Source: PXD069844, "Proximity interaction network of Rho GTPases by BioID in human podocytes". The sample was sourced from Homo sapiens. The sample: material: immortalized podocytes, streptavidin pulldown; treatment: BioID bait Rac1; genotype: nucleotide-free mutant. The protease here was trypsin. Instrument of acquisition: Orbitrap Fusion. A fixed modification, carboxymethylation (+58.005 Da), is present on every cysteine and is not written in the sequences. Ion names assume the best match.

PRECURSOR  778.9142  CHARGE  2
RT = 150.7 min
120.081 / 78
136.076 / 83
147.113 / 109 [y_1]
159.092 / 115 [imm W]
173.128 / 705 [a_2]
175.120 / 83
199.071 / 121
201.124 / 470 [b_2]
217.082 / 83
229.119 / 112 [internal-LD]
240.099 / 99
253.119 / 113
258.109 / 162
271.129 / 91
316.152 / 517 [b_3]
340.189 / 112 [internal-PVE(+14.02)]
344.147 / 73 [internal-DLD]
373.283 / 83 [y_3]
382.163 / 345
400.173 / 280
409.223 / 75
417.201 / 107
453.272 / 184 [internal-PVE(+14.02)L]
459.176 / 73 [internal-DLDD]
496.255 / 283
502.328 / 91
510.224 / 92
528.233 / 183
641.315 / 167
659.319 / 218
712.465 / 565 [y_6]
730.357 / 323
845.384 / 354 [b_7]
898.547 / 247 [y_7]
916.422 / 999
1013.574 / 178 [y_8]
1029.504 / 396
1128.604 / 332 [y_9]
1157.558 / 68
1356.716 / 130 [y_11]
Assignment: SLDLDDWPVE(+14.02)LIK, low, 50%